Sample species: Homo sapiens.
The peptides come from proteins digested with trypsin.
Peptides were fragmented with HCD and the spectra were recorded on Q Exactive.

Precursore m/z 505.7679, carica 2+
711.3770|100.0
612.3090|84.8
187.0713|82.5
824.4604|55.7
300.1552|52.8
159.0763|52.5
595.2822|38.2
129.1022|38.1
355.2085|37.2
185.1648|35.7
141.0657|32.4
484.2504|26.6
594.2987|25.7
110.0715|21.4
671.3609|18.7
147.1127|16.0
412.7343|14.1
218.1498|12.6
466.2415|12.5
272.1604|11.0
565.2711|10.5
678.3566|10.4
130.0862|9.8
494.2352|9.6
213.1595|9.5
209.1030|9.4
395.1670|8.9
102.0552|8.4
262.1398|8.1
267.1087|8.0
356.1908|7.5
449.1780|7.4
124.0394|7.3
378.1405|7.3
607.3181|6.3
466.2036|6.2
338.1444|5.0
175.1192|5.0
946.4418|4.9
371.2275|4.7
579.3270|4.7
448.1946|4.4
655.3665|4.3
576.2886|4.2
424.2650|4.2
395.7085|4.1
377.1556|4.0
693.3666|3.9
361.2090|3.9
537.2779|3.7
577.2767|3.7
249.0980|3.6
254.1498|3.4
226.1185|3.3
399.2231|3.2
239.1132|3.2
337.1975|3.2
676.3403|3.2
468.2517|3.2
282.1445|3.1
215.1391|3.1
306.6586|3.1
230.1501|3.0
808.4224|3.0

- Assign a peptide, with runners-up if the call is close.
  GELVQEHAK
P(correct): 99%
Alternative assignments: none in contention

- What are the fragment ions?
  E immonium 102.0552, H immonium 110.0715, y1-H2O 129.1022, y1-NH3 130.0862, y1 147.1127, a2 159.0763, internal LV-CO 185.1648, b2 187.0713, internal HA 209.1030, internal LV 213.1595, y2 218.1498, internal EH-CO 239.1132, internal EH-H2O 249.0980, internal EH 267.1087, a3 272.1604, b3-H2O 282.1445, b3 300.1552, y5++ 306.6586, y3-H2O 337.1975, internal EHA 338.1444, y3 355.2085, y6++ 356.1908, a4 371.2275, internal QEH-H2O 377.1556, internal QEH 395.1670, b4 399.2231, y7++ 412.7343, internal QEHA 466.2036, y4-H2O 466.2415, y8-H2O++ 468.2517, y4 484.2504, internal VQEH 494.2352, y5-H2O 594.2987, y5-NH3 595.2822, y5 612.3090, y6-H2O 693.3666, y6 711.3770, y7 824.4604

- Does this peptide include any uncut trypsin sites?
  None present.